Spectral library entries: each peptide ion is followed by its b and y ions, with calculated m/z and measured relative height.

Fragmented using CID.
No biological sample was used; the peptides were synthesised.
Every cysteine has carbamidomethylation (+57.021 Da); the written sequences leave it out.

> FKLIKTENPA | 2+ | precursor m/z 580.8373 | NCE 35
187.108	190	y2
276.171	360	b2
301.151	60	y3
389.255	190	b3
430.193	10	y4
487.787	20	b8^2
502.339	230	b4
507.303	140	y9^2
531.241	50	y5
536.313	170	b9^2
630.434	70	b5
659.336	290	y6
731.481	20	b6
772.420	370	y7
860.524	80	b7
885.504	999	y8
974.567	400	b8

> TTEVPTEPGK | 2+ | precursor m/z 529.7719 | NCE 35
203.103	110	b2
204.134	10	y2
301.187	160	y3
314.669	150	y6^2
332.145	160	b3
428.724	20	y8^2
430.230	20	y4
431.214	380	b4
479.248	20	y9^2
628.330	999	y6
629.314	200	b6
727.398	210	y7
758.357	110	b7
856.441	390	y8

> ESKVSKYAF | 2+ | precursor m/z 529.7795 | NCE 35
166.086	200	y1
217.082	20	b2
237.123	180	y2
345.177	60	b3
400.187	90	y3
411.721	20	b7^2
421.742	410	y7^2
444.245	140	b4
447.240	350	b8^2
465.258	999	y8^2
615.314	619	y5
659.372	80	b6
714.382	440	y6
822.436	70	b7
842.477	60	y7
893.473	100	b8
929.509	30	y8

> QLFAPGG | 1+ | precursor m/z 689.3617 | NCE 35
230.114	210	y3
242.150	50	b2
301.151	90	y4
389.218	180	b3
448.219	60	y5
460.255	999	b4
557.308	50	b5
561.303	60	y6
614.330	60	b6

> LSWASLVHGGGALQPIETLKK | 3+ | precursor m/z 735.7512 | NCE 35
275.208	18	y2
387.203	54	b3
388.292	36	y3
414.763	178	y7^2
447.745	18	b8^2
458.240	71	b4
489.340	54	y4
535.334	36	y9^2
545.272	107	b5
568.796	125	b12^2
570.853	71	y10^2
599.364	303	y11^2
618.382	71	y5
625.338	89	b13^2
627.874	89	y12^2
656.385	161	y13^2
658.356	54	b6
689.367	285	b14^2
724.915	428	y14^2
757.424	89	b7
774.449	375	y15^2
828.519	999	y7
830.991	214	y16^2
858.957	54	b17^2
874.507	803	y17^2
894.483	107	b8
910.025	678	y18^2
951.505	54	b9
956.578	178	y8
966.023	54	b19^2
1003.065	767	y19^2
1008.526	36	b10
1030.070	71	b20^2
1046.581	303	y20^2
1065.548	36	b11
1069.662	36	y9
1136.585	178	b12
1249.669	125	b13
1377.727	89	b14

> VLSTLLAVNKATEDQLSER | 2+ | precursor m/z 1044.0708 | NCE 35
304.162	20	y2
391.194	110	y3
401.239	20	b4
504.278	120	y4
514.324	60	b5
524.749	20	y9^2
627.408	70	b6
632.336	819	y5
645.818	20	y11^2
670.893	30	b13^2
695.352	10	y12^2
698.445	110	b7
728.406	20	b14^2
730.871	40	y13^2
747.363	420	y6
787.413	100	y14^2
792.436	20	b15^2
797.513	100	b8
843.955	70	y15^2
848.978	140	b16^2
876.406	200	y7
894.479	320	y16^2
911.556	80	b9
937.995	290	y17^2
977.453	490	y8
994.537	60	y18^2
1048.491	60	y9
1110.688	180	b11
1176.585	370	y10
1211.736	90	b12
1290.628	999	y11
1340.778	150	b13
1389.697	579	y12
1455.805	410	b14
1460.734	619	y13
1573.818	190	y14
1686.902	60	y15
1696.948	20	b16
1874.982	10	y17
1913.023	30	b18

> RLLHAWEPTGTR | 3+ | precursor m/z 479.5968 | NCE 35
175.119	10	y1
260.671	190	b4^2
266.148	230	y5^2
270.192	20	b2
296.190	110	b5^2
333.188	60	y3
383.277	90	b3
389.230	380	b6^2
423.709	40	y7^2
434.236	80	y4
453.751	919	b7^2
459.227	60	y8^2
502.277	30	b8^2
520.335	290	b4
527.757	10	y9^2
531.289	999	y5
591.373	270	b5
660.331	320	y6
777.452	50	b6
846.410	120	y7
906.494	100	b7
917.448	30	y8